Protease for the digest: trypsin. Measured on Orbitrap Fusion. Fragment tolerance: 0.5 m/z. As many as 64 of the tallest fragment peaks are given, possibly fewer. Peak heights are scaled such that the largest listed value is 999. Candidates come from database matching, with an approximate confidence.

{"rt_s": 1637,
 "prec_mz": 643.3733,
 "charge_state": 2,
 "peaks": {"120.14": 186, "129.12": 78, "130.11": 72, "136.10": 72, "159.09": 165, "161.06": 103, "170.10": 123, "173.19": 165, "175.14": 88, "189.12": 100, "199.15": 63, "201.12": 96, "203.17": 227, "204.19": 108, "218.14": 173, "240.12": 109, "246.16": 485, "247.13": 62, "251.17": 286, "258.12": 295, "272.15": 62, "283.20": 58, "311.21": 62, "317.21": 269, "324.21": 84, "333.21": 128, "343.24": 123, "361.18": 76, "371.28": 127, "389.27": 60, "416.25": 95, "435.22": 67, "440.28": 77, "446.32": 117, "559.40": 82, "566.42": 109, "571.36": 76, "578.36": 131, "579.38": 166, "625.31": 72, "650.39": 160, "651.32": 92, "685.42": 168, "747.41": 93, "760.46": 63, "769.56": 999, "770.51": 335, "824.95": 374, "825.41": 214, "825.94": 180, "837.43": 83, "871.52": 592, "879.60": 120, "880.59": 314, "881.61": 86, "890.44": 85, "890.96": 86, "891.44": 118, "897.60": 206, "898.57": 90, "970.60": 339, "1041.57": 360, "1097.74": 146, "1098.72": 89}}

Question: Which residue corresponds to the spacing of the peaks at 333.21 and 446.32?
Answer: The separation is 113.11, consistent with leucine or isoleucine (L/I) at residue mass 113.08.

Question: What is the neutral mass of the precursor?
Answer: Neutral mass: 1284.732 Da; formula: (m/z − 1.00728) × 2.

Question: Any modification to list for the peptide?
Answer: No modification to report.

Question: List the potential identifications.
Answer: {"TSSIQPILLEGK": "99%"}

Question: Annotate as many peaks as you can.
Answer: y3 (333.21), y4 (446.32), y5 (559.40), y7 (769.56), y8 (897.60), y10 (1097.74), b2 (189.12), b4 (389.27), y1-H2O (129.12), y8-H2O (879.60), y8-NH3 (880.59), y8-H2O 2+ (440.28), b3-H2O (258.12), b4-H2O (371.28), a2 (161.06), a4 (361.18), y7 iso1 (770.51), y8-NH3 iso1 (881.61), y8 iso1 (898.57), y10 iso1 (1098.72)

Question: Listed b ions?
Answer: b2 and b4.

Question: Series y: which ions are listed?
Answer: y3, y4, y5, y7, y8 and y10.

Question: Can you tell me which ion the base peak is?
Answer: That's y7 at m/z 769.56, in other words the last 7 residues (PILLEGK), charge 1+.

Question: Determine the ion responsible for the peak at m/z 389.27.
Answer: The ion observed at m/z 389.27 is b4. It represents the first 4 residues (TSSI), charge 1+.